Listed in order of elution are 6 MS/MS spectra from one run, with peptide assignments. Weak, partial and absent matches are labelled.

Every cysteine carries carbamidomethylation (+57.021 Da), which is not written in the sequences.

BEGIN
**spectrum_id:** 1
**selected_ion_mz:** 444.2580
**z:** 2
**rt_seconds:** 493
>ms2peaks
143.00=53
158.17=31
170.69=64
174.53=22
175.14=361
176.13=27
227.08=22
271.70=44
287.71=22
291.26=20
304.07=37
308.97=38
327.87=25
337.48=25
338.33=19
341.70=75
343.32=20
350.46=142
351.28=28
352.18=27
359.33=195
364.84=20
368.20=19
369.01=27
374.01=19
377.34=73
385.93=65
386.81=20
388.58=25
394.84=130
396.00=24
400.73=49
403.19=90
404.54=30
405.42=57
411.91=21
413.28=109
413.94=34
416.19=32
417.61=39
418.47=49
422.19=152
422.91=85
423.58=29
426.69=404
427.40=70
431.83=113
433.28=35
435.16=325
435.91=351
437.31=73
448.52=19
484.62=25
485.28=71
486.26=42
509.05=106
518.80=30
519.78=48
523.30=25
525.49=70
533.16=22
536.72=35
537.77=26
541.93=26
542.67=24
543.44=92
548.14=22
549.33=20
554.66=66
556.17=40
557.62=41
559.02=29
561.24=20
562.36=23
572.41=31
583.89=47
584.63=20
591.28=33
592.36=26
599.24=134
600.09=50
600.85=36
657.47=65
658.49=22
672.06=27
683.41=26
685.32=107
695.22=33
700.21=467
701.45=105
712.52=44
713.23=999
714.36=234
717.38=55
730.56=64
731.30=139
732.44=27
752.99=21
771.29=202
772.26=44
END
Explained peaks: nothing assigned
Likeliest peptide: unassigned

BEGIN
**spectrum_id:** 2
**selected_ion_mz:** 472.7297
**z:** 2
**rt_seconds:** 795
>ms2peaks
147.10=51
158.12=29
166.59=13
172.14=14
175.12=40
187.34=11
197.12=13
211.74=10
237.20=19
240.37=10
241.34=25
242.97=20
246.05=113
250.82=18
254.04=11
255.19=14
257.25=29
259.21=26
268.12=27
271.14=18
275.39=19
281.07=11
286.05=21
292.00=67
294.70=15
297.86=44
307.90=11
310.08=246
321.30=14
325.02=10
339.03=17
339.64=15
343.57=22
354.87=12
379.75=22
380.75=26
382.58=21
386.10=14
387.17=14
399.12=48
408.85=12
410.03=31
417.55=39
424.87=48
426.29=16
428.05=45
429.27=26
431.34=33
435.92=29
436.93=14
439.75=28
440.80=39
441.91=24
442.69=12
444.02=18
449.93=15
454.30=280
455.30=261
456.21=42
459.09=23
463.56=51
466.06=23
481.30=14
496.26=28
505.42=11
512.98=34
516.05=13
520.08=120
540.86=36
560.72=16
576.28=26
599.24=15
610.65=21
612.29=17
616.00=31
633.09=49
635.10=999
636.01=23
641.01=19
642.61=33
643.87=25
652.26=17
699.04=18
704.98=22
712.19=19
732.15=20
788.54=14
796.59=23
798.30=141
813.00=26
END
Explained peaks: 147.10 y1, 310.08 y2, 520.08 b4, 635.10 b5, 798.30 b6, 286.05 b2-18, 636.01 b5 iso1
Likeliest peptide: RFTDDYK 0.50

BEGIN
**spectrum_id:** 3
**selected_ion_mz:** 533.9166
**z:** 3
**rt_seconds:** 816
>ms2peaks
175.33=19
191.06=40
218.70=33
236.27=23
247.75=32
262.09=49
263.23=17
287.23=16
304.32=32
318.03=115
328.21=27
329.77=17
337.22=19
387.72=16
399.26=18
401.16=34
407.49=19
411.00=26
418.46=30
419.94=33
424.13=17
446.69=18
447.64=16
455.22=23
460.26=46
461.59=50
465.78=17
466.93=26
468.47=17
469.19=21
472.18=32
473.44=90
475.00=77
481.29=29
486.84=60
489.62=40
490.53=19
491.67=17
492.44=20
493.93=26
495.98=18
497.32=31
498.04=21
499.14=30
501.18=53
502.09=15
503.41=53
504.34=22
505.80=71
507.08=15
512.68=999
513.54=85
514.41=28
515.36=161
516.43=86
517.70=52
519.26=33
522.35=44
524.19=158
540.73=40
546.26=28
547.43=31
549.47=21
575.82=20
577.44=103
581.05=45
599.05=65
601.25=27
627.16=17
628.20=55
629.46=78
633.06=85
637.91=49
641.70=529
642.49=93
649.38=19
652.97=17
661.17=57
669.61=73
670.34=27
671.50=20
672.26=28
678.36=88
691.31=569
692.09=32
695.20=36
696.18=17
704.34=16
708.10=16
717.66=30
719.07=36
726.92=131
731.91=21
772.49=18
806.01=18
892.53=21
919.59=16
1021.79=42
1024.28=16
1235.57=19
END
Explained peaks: nothing assigned
Likeliest peptide: unknown

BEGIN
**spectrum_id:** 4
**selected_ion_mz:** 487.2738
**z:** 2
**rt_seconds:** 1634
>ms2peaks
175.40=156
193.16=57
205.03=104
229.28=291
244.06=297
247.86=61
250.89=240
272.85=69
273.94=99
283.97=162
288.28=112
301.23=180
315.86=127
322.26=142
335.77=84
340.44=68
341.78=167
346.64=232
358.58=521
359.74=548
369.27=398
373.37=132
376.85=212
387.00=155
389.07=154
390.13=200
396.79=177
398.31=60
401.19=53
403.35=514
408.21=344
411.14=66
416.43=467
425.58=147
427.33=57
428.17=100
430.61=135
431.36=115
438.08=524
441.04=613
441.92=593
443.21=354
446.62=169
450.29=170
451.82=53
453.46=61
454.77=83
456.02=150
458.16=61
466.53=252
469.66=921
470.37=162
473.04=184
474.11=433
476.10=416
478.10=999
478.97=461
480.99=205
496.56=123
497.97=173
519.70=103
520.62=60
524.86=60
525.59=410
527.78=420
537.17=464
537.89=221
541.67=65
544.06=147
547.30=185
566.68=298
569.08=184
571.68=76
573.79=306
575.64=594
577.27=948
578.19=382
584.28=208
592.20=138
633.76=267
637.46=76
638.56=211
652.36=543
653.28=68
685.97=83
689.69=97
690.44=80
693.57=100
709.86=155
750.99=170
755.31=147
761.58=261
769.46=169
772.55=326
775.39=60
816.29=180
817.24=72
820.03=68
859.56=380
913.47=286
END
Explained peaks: nothing assigned
Likeliest peptide: no peptide assigned

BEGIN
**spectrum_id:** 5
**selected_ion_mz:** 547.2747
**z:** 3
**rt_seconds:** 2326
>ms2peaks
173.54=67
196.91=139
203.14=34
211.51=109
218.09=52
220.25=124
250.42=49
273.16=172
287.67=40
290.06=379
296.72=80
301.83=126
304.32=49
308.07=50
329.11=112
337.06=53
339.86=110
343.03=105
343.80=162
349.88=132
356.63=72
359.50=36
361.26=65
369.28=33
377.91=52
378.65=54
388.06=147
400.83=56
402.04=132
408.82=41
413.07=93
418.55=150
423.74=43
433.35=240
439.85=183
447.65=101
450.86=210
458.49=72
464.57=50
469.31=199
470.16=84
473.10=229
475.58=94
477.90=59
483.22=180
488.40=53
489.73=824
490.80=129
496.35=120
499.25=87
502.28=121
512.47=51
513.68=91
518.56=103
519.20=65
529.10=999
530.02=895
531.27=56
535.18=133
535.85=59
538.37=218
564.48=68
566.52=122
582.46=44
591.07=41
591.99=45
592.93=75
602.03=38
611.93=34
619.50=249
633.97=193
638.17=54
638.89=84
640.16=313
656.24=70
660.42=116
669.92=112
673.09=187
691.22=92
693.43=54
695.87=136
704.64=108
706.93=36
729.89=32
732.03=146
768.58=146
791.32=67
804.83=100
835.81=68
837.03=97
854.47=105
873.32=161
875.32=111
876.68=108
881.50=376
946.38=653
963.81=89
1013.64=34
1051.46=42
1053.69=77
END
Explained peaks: nothing assigned
Likeliest peptide: unknown

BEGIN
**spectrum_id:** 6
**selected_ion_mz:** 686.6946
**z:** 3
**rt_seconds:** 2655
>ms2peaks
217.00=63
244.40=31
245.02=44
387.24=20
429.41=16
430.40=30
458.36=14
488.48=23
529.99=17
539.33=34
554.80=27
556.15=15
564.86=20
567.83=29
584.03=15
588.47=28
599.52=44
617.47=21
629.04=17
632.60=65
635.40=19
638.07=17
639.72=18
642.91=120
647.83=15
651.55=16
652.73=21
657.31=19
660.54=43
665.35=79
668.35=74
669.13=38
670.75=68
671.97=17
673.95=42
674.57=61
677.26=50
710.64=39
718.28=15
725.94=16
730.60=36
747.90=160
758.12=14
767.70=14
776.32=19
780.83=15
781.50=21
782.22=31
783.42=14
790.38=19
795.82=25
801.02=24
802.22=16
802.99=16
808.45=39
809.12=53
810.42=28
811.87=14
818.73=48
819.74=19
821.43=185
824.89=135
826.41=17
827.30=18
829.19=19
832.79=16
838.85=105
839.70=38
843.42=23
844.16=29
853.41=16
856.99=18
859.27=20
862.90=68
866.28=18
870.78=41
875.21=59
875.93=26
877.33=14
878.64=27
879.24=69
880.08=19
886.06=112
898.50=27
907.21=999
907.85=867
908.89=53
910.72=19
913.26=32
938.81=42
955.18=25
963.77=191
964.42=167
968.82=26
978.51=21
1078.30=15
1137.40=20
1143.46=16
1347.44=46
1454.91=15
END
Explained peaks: 588.47 y5, 430.40 y8^2, 674.57 y12^2, 747.90 y13^2, 821.43 y14^2, 879.24 y15^2, 907.21 y16^2, 963.77 y17^2, 808.45 b7
Likeliest peptide: MLGDFM[Oxidation]PIYDATVVTKLK 0.99
Monoisotopic mass: 2057.0577 Da
Protein match: Glutamyl-tRNA(Gln) amidotransferase subunit A (gatA, A0A2T5IMB0)

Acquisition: Sample: Trichococcus patagoniensis. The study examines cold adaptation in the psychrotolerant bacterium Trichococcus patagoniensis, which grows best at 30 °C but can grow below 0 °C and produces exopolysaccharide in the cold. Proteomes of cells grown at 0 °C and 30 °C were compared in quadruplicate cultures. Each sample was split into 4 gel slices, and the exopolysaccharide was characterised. The sample: strain: DSM 18806T; material: cells; treatment: growth at 0 °C; extract: French press lysate, in-gel tryptic digest; fraction: gel slice c. Protein cleavage by trypsin. The fragmentation method was CID, and the measurements were made on LTQ Orbitrap. Fragment m/z values are accurate only to about 0.5.